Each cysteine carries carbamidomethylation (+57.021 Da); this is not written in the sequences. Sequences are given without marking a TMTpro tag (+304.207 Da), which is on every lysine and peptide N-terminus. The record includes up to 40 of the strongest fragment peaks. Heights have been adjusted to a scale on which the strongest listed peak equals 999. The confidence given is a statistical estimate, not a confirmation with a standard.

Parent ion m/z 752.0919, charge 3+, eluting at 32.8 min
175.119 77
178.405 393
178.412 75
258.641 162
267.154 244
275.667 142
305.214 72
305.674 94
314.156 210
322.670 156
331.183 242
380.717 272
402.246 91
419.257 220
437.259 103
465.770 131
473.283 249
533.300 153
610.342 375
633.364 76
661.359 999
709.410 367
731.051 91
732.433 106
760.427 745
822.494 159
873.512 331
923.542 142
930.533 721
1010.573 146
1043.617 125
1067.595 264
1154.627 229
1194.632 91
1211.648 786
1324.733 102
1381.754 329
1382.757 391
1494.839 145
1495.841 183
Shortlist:
  NNQVLGIGSGSTIVHAVQR: 99%
Molecular formula: C90[13C]7H165N29[15N]2O30
Bonds covered: 17 of 18
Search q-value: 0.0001
Protein match: Ribose-5-phosphate isomerase (RPIA, P49247)
Residues: 96-114
Order not shown by the fragments: V17-Q18
Peak assignments:
175.119 → y1
402.246 → y3
473.283 → y4
610.342 → y5
305.674 → y5 2+
709.410 → y6
822.494 → y7
923.542 → y8
1010.573 → y9
1067.595 → y10
1154.627 → y11
1211.648 → y12
1324.733 → y13
1381.754 → y14
1494.839 → y15
419.257 → b1
533.300 → b2
661.359 → b3
760.427 → b4
873.512 → b5
930.533 → b6
1043.617 → b7
1194.632 → y12-NH3
633.364 → a3
732.433 → a4
305.214 → tag ion
1382.757 → y14 13C
1495.841 → y15 13C

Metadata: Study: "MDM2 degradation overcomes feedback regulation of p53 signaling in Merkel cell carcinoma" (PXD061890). Taxon: Homo sapiens. Enzyme: trypsin. The mass spectrometer used was Orbitrap Fusion Lumos, with HCD as the fragmentation method.